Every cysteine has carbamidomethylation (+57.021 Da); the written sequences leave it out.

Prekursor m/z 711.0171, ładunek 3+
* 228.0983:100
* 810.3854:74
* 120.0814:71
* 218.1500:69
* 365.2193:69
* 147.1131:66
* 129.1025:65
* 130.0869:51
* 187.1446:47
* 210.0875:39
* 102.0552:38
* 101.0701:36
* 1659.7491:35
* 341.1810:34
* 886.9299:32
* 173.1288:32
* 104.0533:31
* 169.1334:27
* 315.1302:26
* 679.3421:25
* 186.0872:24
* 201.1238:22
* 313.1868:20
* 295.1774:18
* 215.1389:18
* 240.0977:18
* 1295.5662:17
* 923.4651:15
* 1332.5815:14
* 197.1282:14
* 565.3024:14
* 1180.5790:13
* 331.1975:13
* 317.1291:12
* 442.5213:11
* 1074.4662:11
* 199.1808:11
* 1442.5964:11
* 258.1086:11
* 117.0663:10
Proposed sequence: GSTILSLQEQEIMNAEFAK + a sodium ion in place of a proton (+21.982 Da) (site open) - fairly confident
From protein: C4-dicarboxylate anaerobic carrier (HMPREF9195_01153, A0AA87NS42)
Residues: 214-232
Precursor neutral mass: 2130.029 Da
Peak assignments:
228.0983,b3-H2O
810.3854,y7
120.0814,imm(F)
218.1500,y2
365.2193,y3
147.1131,y1
129.1025,y1-H2O
130.0869,y1-NH3
187.1446,internal TI-CO
102.0552,imm(E)
101.0701,imm(Q)
1659.7491,y14
341.1810,b4-H2O
886.9299,y15²⁺
104.0533,imm(M)
315.1302,internal NAE
679.3421,y6
186.0872,internal NA
201.1238,y2-NH3
215.1389,internal TI
240.0977,internal QE-H2O
923.4651,y8
197.1282,internal TI-H2O
565.3024,y5
1180.5790,y10
317.1291,internal MNA
258.1086,internal QE
117.0663,a2

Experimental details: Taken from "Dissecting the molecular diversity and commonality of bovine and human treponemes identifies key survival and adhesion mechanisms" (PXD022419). Sample conditions: material: cell pellet. Protein cleavage by trypsin. The spectra were recorded on Q Exactive.